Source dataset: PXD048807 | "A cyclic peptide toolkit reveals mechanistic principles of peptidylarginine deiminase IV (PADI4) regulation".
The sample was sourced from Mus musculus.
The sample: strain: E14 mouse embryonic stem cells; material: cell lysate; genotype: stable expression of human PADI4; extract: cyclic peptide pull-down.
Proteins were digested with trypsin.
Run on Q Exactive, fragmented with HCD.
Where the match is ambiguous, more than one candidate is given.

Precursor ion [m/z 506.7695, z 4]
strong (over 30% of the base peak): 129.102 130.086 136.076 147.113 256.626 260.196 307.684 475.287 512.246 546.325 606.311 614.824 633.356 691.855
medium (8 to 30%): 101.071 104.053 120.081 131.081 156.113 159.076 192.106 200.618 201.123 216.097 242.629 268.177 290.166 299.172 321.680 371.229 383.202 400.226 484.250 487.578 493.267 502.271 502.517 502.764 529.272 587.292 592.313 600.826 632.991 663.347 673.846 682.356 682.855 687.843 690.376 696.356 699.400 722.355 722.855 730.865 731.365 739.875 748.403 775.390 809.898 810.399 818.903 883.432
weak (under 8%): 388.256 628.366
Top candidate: KRDELGFRPEYSASQLK (very high)
Formula: C89H142N26O28
Cleavages seen: 11 of 16
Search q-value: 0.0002
Protein: Poly [ADP-ribose] polymerase 1 (Parp1, P11103)
Residues: 166-182
Protein's organism: Mus musculus
Residues whose order the peaks leave open: K1-D3, F7-E10
Peak assignments: 101.07 immonium Q, 120.08 immonium F, 129.10 y1-H2O, 130.09 y1-NH3, 131.08 internal-SA-CO, 136.08 immonium Y, 147.11 y1, 159.08 internal-SA, 192.11 b3-NH3²⁺, 200.62 b3²⁺, 216.10 internal-SQ, 256.63 b4-NH3²⁺, 260.20 y2, 268.18 b2-NH3, 321.68 b5²⁺, 371.23 y3-NH3, 383.20 b3-NH3, 388.26 y3, 400.23 b3, 475.29 y4, 493.27 b8-NH3²⁺, 502.27 parent-H2O⁴⁺, 502.52 parent-NH3⁴⁺, 502.76 parent-NH3⁴⁺ 13C, 512.25 b4-NH3, 529.27 b4, 546.33 y5, 606.31 b10-NH3²⁺, 614.82 b10²⁺, 633.36 y6, 663.35 y11²⁺, 682.36 b6-NH3, 682.86 y12-H2O²⁺, 687.84 b11-NH3²⁺, 691.86 y12²⁺, 696.36 b11²⁺, 730.87 b12-H2O²⁺, 731.37 b12-NH3²⁺, 739.88 b12²⁺, 748.40 y13²⁺, 775.39 b13²⁺, 809.90 b14-H2O²⁺, 810.40 b14-NH3²⁺, 818.90 b14²⁺